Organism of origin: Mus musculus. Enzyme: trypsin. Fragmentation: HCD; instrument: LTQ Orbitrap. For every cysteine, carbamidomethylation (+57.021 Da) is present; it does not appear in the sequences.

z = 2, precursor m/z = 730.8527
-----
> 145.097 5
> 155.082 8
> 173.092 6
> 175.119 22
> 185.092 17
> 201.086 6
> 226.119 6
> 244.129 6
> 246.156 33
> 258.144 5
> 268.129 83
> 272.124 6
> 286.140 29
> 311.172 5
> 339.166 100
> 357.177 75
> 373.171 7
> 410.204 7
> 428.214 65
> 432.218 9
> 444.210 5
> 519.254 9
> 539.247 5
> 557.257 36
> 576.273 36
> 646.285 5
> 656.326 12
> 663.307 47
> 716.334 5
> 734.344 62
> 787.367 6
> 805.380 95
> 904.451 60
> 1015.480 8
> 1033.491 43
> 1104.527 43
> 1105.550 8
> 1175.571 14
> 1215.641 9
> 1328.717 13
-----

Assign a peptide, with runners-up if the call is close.
1) (+42.01)-AATAAEVAASGSGEAR	almost certain, 99%

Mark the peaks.
b4-H2O at 339.166, y9 at 805.380, b3-H2O at 268.129, b4 at 357.177, b5 at 428.214, y8 at 734.344, y10 at 904.451, y7 at 663.307, y11 at 1033.491, y12 at 1104.527, b6 at 557.257, y6 at 576.273, y2 at 246.156, b3 at 286.140, y1 at 175.119, b2 at 185.092, y13 at 1175.571, b7 at 656.326, y5 at 519.254, y4 at 432.218, y11-H2O at 1015.480, internal AT-H2O at 155.082, internal TAAE at 373.171, b5-H2O at 410.204, internal ATA-H2O at 226.119, y9-H2O at 787.367, internal ATA at 244.129, internal AAE at 272.124, internal AE at 201.086, internal AT at 173.092, b6-H2O at 539.247, internal AT-CO at 145.097, y8-H2O at 716.334, a3 at 258.144, y7-NH3 at 646.285

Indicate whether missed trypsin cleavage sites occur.
No.

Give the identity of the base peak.
The signal at m/z 339.166 is annotated b4-H2O: the first 4 residues (AATA), charge 1+ after loss of water.

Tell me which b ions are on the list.
b2, b3, b4, b5, b6 and b7.

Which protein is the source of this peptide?
Hypoxia-inducible factor 1-alpha inhibitor (Hif1an, Q8BLR9), residues 2 to 17.